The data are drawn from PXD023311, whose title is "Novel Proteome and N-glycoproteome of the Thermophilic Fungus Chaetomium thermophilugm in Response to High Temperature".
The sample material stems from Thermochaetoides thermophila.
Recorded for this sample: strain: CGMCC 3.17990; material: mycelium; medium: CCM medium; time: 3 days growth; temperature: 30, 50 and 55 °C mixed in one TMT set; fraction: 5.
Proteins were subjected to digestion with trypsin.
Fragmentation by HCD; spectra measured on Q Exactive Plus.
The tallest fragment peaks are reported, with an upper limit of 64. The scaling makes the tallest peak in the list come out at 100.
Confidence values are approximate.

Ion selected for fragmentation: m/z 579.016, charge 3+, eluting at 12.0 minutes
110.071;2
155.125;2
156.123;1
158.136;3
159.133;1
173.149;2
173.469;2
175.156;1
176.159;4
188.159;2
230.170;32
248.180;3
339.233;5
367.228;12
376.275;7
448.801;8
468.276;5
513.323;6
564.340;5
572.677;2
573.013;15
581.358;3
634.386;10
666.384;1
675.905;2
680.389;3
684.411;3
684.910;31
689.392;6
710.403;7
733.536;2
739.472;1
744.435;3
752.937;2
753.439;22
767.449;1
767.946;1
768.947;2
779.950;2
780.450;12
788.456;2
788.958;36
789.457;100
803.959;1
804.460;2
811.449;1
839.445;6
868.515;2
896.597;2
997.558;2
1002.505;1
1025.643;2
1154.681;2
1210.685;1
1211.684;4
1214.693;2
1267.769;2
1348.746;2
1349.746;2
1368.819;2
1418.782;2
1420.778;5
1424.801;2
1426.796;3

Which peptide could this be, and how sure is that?
(+229.16)-HTLEEYK(+229.16)K(+229.16) [confident]

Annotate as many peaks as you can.
- imm. H, 110.071
- whole tag, 230.170
- a1, 339.233
- b1, 367.228
- y1, 376.275
- y3++, 448.801
- b2, 468.276
- y4++, 513.323
- precursor-H2O+++, 573.013
- b3, 581.358
- y6++, 634.386
- y7-H2O++, 675.905
- b7++, 680.389
- y7++, 684.910
- b4, 710.403
- y2, 733.536
- a5, 811.449
- b5, 839.445
- y3, 896.597
- b6, 1002.505
- y4, 1025.643
- y5, 1154.681
- y6, 1267.769
- y7, 1368.819